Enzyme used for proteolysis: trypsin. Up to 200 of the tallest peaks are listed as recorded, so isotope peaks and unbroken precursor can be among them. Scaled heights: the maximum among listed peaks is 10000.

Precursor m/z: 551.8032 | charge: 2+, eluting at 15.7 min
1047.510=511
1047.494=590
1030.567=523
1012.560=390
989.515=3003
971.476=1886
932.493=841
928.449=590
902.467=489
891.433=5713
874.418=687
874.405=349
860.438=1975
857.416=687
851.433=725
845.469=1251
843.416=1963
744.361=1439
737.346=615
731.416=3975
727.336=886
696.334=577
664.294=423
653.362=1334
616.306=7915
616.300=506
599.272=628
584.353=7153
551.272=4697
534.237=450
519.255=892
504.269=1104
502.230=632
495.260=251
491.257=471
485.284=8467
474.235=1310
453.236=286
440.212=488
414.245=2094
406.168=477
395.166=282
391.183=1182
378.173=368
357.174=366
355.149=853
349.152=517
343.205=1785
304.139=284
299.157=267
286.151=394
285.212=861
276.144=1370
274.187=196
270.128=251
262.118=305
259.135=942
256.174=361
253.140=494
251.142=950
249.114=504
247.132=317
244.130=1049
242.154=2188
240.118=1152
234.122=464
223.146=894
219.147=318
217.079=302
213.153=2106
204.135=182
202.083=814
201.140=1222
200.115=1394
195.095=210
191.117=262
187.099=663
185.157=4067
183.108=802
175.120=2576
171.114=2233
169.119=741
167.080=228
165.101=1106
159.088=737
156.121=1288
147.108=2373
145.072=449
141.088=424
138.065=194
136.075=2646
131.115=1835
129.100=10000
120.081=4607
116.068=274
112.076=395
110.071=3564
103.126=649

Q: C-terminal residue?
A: R = arginine.

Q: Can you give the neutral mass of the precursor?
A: 1101.592 Da, which is the difference m/z − 1.00728 multiplied by 2.

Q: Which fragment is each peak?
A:
y1: 175.120
y3: 343.205
y4: 414.245
y5: 485.284
y6: 584.353
y7: 731.416
y8: 845.469
y9: 932.493
y10: 989.515
y10(2+): 495.260
b2: 171.114
b5: 519.255
b5-17: 502.230
a5: 491.257
internal SNF: 349.152
internal GSNF: 406.168
imm. F: 120.081

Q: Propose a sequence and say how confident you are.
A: LGSNFVAAPAR (confidence 99%)

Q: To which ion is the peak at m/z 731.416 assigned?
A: The signal at m/z 731.416 corresponds to y7, namely the last 7 residues (FVAAPAR), charge 1+.

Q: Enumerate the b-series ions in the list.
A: b2 and b5.

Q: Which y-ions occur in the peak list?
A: y1, y3, y4, y5, y6, y7, y8, y9 and y10.

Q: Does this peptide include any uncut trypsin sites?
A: Count: 0.